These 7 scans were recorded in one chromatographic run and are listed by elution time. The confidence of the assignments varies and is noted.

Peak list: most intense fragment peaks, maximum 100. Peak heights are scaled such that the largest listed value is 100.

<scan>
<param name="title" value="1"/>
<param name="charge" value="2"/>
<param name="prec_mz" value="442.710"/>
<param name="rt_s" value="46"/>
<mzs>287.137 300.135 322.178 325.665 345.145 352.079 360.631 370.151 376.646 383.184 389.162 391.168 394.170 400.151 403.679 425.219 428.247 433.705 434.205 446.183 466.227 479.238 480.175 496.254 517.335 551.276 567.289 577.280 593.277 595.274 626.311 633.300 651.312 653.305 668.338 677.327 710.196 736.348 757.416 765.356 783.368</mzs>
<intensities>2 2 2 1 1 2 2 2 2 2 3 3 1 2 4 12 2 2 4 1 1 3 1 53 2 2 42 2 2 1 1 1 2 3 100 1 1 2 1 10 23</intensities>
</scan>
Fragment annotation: none
Interpretation: unidentified
Precursor neutral mass: 883.405 Da

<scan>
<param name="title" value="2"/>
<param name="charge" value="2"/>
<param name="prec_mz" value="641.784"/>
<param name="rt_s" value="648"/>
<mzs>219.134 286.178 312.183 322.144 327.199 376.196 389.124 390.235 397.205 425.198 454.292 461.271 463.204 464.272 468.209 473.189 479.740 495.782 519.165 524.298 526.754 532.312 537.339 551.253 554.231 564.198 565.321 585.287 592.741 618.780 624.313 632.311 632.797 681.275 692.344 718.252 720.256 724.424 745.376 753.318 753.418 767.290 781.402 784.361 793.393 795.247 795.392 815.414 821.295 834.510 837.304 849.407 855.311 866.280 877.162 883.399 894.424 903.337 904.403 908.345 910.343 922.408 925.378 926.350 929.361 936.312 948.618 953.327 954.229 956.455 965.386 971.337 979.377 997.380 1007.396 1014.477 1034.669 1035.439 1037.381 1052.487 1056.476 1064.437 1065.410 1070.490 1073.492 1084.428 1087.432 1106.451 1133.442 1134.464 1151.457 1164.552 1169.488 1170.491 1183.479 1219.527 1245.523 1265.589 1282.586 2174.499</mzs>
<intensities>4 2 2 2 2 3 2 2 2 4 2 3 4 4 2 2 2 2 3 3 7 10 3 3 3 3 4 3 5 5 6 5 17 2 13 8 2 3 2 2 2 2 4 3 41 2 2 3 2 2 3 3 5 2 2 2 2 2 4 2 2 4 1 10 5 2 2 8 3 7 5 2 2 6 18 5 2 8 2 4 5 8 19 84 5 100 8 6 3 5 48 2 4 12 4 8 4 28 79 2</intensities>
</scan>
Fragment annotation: none
Interpretation: unassigned
Precursor neutral mass: 1281.553 Da

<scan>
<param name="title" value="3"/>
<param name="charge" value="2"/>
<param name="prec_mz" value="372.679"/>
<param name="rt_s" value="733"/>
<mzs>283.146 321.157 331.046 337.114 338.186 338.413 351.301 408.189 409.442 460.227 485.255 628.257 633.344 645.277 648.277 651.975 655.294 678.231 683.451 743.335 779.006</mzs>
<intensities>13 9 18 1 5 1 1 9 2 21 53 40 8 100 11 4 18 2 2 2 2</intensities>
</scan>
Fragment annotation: none
Interpretation: not identified
Precursor neutral mass: 743.343 Da

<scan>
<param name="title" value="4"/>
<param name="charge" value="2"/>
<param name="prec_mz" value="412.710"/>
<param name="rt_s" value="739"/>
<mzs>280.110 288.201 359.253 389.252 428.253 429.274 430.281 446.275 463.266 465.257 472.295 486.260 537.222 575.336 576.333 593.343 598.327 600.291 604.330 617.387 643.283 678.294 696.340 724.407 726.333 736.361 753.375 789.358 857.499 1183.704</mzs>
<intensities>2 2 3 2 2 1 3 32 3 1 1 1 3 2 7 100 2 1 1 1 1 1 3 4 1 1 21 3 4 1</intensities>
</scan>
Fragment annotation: {"y2+": 288.201, "y3+": 389.252, "y4+": 446.275, "y5+": 593.343, "y6+": 753.375, "y5-H2O+": 575.336}
Interpretation: AC[+57.0215]FGTIR
Probability correct: 0.95
Chemical formula: C35H57N11O10S
Monoisotopic mass: 823.4011 Da
Precursor neutral mass: 823.405 Da
Stretches of unproven order: I6-R7

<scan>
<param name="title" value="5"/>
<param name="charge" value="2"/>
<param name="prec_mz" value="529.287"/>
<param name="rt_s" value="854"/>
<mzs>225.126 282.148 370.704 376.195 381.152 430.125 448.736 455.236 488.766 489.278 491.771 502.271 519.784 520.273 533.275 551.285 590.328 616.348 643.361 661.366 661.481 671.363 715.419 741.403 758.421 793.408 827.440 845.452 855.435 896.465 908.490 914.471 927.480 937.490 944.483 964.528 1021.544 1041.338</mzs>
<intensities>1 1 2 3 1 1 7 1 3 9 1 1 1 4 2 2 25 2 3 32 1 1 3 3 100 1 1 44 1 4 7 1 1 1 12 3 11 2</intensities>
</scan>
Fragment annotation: none
Interpretation: no confident match
Precursor neutral mass: 1056.559 Da

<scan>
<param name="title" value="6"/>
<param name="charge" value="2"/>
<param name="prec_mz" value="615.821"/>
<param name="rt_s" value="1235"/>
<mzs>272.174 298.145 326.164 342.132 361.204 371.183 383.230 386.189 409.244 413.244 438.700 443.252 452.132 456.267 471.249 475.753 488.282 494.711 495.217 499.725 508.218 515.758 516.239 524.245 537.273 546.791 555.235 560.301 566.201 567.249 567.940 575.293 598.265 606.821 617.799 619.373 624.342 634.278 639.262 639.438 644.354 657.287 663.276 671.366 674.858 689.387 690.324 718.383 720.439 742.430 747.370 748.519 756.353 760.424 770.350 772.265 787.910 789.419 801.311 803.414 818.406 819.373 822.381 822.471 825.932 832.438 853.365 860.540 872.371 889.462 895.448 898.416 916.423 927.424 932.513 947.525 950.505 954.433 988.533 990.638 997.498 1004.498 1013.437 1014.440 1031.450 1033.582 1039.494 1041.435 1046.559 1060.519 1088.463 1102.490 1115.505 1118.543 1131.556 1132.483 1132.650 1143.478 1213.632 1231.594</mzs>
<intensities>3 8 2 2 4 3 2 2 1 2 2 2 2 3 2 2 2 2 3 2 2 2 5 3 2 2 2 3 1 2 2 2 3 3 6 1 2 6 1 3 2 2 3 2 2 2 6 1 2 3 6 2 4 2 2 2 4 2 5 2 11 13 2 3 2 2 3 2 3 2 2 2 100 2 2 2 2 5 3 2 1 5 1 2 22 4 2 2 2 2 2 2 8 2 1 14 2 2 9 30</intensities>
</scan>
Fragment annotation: {"y5+": 634.278, "y6+": 747.370, "y7+": 818.406, "y9+": 1060.519, "b4+": 413.244, "b10-NH3+": 1039.494, "precursor-H2O++": 606.821}
Interpretation: LGEIAIDENTR
Probability correct: 0.50
Precursor neutral mass: 1229.627 Da
Apparently also in the isolation window: VTDPEDVDWR [z=2] - y5+ 690.324, y6+ 819.373, y7+ 916.423, y8+ 1031.450

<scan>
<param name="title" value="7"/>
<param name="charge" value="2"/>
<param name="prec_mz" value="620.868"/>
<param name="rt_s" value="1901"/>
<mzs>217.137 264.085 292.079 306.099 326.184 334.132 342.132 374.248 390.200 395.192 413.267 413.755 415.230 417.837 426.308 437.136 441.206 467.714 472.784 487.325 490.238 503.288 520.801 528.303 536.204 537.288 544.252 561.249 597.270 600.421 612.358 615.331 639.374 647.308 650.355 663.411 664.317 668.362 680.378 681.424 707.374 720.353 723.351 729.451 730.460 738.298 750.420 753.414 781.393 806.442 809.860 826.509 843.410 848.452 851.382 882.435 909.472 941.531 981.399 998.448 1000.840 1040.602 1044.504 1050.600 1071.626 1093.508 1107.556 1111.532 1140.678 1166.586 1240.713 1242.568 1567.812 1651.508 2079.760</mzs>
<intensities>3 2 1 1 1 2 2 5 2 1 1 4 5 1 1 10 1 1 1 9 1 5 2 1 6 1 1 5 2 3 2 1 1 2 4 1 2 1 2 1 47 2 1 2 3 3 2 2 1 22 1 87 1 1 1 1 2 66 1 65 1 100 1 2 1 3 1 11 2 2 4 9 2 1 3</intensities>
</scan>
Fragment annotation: none
Interpretation: unidentified
Precursor neutral mass: 1239.721 Da

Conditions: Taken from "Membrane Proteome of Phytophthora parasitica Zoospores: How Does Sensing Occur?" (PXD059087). Derived from Phytophthora nicotianae. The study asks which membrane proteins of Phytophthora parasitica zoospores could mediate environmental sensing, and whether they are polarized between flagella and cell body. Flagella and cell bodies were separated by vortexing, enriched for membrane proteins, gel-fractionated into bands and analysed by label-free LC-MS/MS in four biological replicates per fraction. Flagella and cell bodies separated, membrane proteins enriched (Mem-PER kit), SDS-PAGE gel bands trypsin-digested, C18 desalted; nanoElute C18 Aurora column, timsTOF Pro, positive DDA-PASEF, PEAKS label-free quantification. Proteins were subjected to digestion with trypsin. What were the spectra measured on? timsTOF Pro.